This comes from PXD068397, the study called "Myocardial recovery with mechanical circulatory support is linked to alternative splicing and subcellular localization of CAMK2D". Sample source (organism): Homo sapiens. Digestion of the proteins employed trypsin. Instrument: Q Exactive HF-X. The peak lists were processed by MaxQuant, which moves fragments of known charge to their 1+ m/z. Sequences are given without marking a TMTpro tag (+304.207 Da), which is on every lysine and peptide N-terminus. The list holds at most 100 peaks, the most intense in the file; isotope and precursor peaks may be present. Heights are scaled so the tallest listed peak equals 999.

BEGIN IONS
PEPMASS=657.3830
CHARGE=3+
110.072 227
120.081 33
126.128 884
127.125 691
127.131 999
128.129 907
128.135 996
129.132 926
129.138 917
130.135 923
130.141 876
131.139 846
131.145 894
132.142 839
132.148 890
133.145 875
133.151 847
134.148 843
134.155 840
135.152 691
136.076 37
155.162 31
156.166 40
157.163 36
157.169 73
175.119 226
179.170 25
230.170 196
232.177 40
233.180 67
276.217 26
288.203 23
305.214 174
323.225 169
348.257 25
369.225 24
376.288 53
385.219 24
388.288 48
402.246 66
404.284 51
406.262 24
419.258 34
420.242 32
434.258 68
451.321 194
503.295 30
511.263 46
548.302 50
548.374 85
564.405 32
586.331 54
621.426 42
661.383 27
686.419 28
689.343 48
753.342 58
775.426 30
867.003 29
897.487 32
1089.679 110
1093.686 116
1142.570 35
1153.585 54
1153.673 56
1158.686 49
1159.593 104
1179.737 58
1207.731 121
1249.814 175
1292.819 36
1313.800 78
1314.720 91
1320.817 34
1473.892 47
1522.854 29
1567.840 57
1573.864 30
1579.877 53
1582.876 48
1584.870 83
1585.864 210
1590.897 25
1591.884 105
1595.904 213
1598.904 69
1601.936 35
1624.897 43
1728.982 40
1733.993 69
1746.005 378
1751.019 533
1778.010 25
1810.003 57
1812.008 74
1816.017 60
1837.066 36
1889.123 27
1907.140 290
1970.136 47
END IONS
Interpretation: ENLNKLM[Oxidation]TNLR
Match probability: 90%
Molecular formula: C72[13C]14H150N20[15N]4O25S | Calculated mass: 1969.1276 Da | Bonds covered: 10 of 10 | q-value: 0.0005 | Measured neutral mass: 1969.127 Da
Fragment assignments: 126.13 -> tag reporter, 127.13 -> tag reporter, 127.13 -> tag reporter, 128.13 -> tag reporter, 128.14 -> tag reporter, 129.13 -> tag reporter, 129.14 -> tag reporter, 130.14 -> tag reporter, 130.14 -> tag reporter, 131.14 -> tag reporter, 131.15 -> tag reporter, 132.14 -> tag reporter, 132.15 -> tag reporter, 133.15 -> tag reporter, 133.15 -> tag reporter, 134.15 -> tag reporter, 134.16 -> tag reporter, 135.15 -> tag reporter, 175.12 -> y_1, 288.20 -> y_2, 305.21 -> intact tag, 385.22 -> y_3-NH3, 402.25 -> y_3, 406.26 -> a_1, 434.26 -> b_1, 503.30 -> y_4, 548.30 -> b_2, 586.33 -> y_5-CH4SO, 661.38 -> b_3, 775.43 -> b_4, 1179.74 -> a_5, 1207.73 -> b_5, 1292.82 -> a_6, 1320.82 -> b_6, 1778.01 -> b_10-H2O, 1970.14 -> precursor